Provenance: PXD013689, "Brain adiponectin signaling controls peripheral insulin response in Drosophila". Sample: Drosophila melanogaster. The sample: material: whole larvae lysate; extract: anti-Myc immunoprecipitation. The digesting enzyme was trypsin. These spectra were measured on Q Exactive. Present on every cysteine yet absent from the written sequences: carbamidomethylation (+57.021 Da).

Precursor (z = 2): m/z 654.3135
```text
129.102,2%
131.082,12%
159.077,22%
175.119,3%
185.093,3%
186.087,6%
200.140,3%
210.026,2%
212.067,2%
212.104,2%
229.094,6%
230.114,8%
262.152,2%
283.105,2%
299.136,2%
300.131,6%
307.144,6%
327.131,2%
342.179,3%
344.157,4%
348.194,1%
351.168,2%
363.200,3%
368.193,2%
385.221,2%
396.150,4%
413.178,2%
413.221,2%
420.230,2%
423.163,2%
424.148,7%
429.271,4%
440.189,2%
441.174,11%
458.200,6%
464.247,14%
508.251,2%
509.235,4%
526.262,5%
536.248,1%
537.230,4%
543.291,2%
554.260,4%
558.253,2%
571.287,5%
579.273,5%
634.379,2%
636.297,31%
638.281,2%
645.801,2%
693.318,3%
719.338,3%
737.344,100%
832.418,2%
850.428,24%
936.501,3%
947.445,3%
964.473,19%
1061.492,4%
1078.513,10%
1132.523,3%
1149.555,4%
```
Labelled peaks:
175.12: y1 +R
262.15: y2 +S
363.20: y3 +T
464.25: y4 +T
579.27: y5 +D
636.30: y6 +G
737.34: y7 +T
850.43: y8 +I
964.47: y9 +N
1078.51: y10 +N
1149.56: y11 +A
159.08: b2 +SA
230.11: b3 +A
344.16: b4 +N
458.20: b5 +N
571.29: b6 +I
719.34: y7-H2O
832.42: y8-H2O
947.45: y9-NH3
1061.49: y10-NH3
1132.52: y11-NH3
212.10: b3-H2O
327.13: b4-NH3
440.19: b5-H2O
441.17: b5-NH3
554.26: b6-NH3
131.08: a2
543.29: a6
645.80: prec-NH3 2+
186.09: int. AN
229.09: int. NN
300.13: int. ANN
342.18: int. NNI
Proposed peptide: SAANNITGDTTSR
Probability: 0.99
Not ruled out: none
Molecular formula: C50H86N18O23
Theoretical neutral mass: 1306.6113 Da
Precursor mass error: +0.9 ppm
Source protein: SAXO downstream of blistered (Sdb, A1Z9M5)
Measured neutral mass: 1306.612 Da